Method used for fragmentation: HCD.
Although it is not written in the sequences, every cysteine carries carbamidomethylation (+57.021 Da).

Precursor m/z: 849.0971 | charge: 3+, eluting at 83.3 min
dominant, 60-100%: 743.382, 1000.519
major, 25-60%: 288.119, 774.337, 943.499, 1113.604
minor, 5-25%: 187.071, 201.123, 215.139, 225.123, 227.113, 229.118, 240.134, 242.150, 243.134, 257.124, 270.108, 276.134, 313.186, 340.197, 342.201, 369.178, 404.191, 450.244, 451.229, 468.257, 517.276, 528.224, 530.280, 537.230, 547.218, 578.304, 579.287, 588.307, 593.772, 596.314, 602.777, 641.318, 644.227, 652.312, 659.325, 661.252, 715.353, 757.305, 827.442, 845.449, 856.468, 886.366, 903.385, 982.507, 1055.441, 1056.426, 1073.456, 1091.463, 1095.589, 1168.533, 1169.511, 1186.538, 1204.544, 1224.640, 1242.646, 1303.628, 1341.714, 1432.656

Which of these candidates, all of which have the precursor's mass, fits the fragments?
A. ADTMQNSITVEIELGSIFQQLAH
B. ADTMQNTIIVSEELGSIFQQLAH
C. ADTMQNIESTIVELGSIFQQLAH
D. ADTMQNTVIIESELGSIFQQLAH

The answer is ADTMQNIESTIVELGSIFQQLAH, option C.

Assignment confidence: secure
Fragment matches:
227.113  y2
340.197  y3
468.257  y4
596.314  y5
743.382  y6
856.468  y7
943.499  y8
1000.519  y9
1113.604  y10
1242.646  y11
1341.714  y12
187.071  b2
288.119  b3
547.218  b5
774.337  b7
903.385  b8
1091.463  b10
1204.544  b11
1303.628  b12
1432.656  b13
450.244  y4-H2O
451.229  y4-NH3
579.287  y5-NH3
982.507  y9-H2O
1095.589  y10-H2O
1224.640  y11-H2O
270.108  b3-H2O
886.366  b8-NH3
1073.456  b10-H2O
1186.538  b11-H2O
201.123  int SI
215.139  int TI
225.123  int IE-H2O
229.118  int VE
242.150  int QL
243.134  int IE
257.124  int QQ
276.134  int FQ
313.186  int QLA
342.201  int IVE
404.191  int FQQ
517.276  int IFQQ